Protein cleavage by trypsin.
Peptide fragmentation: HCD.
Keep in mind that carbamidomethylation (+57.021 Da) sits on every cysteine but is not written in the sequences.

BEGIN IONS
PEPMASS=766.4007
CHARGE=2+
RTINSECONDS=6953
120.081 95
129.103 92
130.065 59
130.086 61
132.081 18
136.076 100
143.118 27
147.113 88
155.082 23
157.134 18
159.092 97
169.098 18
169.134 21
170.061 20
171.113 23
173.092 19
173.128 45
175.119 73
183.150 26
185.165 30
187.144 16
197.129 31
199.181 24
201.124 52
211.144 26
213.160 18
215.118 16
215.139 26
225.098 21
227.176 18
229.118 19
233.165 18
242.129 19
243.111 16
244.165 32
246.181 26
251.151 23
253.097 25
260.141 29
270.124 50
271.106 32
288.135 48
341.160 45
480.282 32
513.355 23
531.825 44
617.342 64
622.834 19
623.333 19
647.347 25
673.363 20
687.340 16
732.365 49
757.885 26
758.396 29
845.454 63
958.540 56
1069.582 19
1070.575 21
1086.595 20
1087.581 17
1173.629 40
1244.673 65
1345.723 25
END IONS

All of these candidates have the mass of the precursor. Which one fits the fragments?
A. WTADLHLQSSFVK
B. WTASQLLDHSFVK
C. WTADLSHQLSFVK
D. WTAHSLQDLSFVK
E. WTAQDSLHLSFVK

WTASQLLDHSFVK, choice B. Matched ions (b and y): 9 for A, 15 for B, 9 for C, 9 for D and 9 for E.

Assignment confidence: secure, 99%
Peaks accounted for:
| m/z | ion |
|---|---|
| 120.081 | imm F |
| 129.103 | y1-H2O+ |
| 130.086 | y1-NH3+ |
| 147.113 | y1+ |
| 155.082 | internal TA-H2O |
| 159.092 | imm W |
| 173.092 | internal TA |
| 199.181 | internal LL-CO |
| 201.124 | internal LD-CO |
| 225.098 | internal HS |
| 227.176 | internal LL |
| 229.118 | internal LD |
| 246.181 | y2+ |
| 260.141 | a2+ |
| 270.124 | b2-H2O+ |
| 288.135 | b2+ |
| 341.160 | b3-H2O+ |
| 480.282 | y4+ |
| 617.342 | y5+ |
| 622.834 | y11++ |
| 623.333 | y11++ 13C |
| 673.363 | y12++ |
| 687.340 | b6+ |
| 732.365 | y6+ |
| 757.885 | precursor-NH3++ |
| 845.454 | y7+ |
| 958.540 | y8+ |
| 1069.582 | y9-NH3+ |
| 1086.595 | y9+ |
| 1173.629 | y10+ |
| 1244.673 | y11+ |
| 1345.723 | y12+ |